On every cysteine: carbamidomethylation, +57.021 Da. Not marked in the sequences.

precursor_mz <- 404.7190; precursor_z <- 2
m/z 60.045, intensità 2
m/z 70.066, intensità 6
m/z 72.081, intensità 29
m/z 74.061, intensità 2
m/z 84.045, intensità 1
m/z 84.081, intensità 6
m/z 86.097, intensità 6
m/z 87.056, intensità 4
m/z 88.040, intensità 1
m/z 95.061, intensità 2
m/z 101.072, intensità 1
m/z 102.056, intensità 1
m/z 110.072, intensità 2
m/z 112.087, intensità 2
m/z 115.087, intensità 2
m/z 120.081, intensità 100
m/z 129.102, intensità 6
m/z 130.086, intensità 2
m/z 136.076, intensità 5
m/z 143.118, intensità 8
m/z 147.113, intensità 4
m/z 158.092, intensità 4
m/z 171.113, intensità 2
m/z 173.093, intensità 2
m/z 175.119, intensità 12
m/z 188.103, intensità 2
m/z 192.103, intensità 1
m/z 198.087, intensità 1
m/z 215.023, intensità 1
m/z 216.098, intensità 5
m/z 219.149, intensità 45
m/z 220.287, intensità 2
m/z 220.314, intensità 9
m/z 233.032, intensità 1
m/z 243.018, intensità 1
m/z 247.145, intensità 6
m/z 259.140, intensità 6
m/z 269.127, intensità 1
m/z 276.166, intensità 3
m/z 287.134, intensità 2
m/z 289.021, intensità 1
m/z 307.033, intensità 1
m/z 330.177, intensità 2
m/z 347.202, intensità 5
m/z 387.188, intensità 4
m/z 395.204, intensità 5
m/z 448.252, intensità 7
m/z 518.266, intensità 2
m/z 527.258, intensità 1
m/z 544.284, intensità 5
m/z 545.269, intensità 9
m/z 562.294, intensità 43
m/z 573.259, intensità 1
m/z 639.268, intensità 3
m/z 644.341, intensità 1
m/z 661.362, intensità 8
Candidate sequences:
  FVNTATR (prob. 99%)
Modifications: none
Share of listed intensity explained: 77%
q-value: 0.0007
Protein: 40S ribosomal protein S3 (PF3D7_1465900, Q8IKH8)
Protein's organism: Plasmodium falciparum
Neutral mass: 807.423 Da
Stretches of unproven order: none
Fragment ions: 175.119 y1; 276.166 y2; 347.202 y3; 448.252 y4; 562.294 y5; 661.362 y6; 247.145 b2; 158.092 y1-NH3; 259.140 y2-NH3; 330.177 y3-NH3; 544.284 y5-H2O; 545.269 y5-NH3; 644.341 y6-NH3; 219.149 a2; 173.093 int TA; 188.103 int NT-CO; 198.087 int NT-H2O; 216.098 int NT; 269.127 int NTA-H2O; 287.134 int NTA; 72.081 imm V; 74.061 imm T; 87.056 imm N; 112.087 imm R-NH3; 120.081 imm F

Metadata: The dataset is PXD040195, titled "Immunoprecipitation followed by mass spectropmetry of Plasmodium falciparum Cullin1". The sample analysed here came from Plasmodium falciparum 3D7. The sample: material: parasite lysate (asexual erythrocytic stages); genotype: GFP-expressing control; treatment: GFP-Trap immunoprecipitation; time: asynchronous culture; medium: RPMI 1640-albumax with human erythrocytes; extract: GFP-Trap eluate, in-gel tryptic digest. The sample was digested using trypsin. The instrument in this experiment was Q Exactive HF; ions were fragmented by HCD.